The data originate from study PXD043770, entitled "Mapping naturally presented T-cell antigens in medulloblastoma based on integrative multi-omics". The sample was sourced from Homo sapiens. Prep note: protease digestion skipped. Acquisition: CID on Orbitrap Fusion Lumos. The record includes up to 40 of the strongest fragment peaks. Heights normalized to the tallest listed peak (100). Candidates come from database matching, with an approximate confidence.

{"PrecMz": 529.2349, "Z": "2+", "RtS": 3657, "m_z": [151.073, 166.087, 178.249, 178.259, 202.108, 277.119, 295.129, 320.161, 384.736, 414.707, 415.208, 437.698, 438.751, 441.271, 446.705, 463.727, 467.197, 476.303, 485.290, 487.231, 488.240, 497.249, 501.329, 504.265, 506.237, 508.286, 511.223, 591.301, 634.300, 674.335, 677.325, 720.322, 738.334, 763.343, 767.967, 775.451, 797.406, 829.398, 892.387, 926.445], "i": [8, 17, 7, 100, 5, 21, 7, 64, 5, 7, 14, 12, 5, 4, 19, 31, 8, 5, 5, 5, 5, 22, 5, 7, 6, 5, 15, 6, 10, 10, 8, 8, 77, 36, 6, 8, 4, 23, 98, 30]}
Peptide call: THFTFEEF
Certainty: very high
Elemental formula: C51H64N10O15; Mass error: -0.0 ppm; Cleavages seen: 4 of 7
Peak labels: 166.087 -> y(1) | 277.119 -> y(2)-H2O | 295.129 -> y(2) | 487.231 -> b(4) | 634.300 -> b(5) | 763.343 -> b(6) | 892.387 -> b(7)
Apparently also in the isolation window: MPKFSM(+15.99)PGF (2+), giving 320.161 -> y(3) | 467.197 -> y(4) | 504.265 -> b(4) | 591.301 -> b(5) | 738.334 -> b(6) | 829.398 -> y(7) | 926.445 -> y(8)